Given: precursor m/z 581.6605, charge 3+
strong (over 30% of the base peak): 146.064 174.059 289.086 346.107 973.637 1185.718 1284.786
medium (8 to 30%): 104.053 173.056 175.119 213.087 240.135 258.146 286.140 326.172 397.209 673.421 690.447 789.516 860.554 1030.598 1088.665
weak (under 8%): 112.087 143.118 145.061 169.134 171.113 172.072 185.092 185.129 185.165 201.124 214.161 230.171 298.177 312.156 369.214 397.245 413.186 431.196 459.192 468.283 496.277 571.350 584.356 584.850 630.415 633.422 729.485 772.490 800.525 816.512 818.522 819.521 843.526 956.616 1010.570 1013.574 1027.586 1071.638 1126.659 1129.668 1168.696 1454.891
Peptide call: (ac)-MDGIVPDIAVGTK(tmt)R
Estimated probability: 0.99
Modifications: acetylation on the N-terminus and a TMT 6/10/11-plex tag on K13 | Monoisotopic mass: 1741.9599 Da | Protein match: Polypyrimidine tract-binding protein 1 (PTBP1, P26599)
Labelled peaks: y1 = 175.119, y3 = 633.422, y4 = 690.447, y5 = 789.516, y6 = 860.554, y7 = 973.637, y8 = 1088.665, y9 = 1185.718, y10 = 1284.786, y12 = 1454.891, b1 = 174.059, b2 = 289.086, b3 = 346.107, b4 = 459.192, y4-NH3 = 673.421, y5-NH3 = 772.490, y6-NH3 = 843.526, y7-NH3 = 956.616, y8-NH3 = 1071.638, y9-NH3 = 1168.696, y9-H2O++ = 584.356, y9-NH3++ = 584.850, a1 = 146.064, a4 = 431.196, int. GI-CO = 143.118, int. DG-CO = 145.061, int. GI = 171.113, int. DG = 173.056, int. PD-CO = 185.092, int. IA = 185.129, int. PD = 213.087, int. VGT-H2O = 240.135, int. VGT = 258.146, int. DGI = 286.140, int. VPD = 312.156, int. PDI = 326.172, int. PDIA = 397.209, int. PDIAV = 496.277, imm(M) = 104.053, imm(R-NH3) = 112.087, intact tag = 230.171

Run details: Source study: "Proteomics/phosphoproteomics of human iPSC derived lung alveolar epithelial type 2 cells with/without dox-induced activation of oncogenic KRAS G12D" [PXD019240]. The biological material was derived from Homo sapiens. The sample: strain: iPSC line with NKX2-1 GFP and SFTPC tdTomato reporters; material: iPSC-derived alveolar epithelial type 2 cells; genotype: doxycycline-inducible KRAS G12D in AAVS1; extract: whole proteome; tmt mix: doxycycline vs vehicle. Digestion protease: trypsin. Instrument of acquisition: Q Exactive HF-X. The software merged each recognised isotope cluster into one peak at charge 1.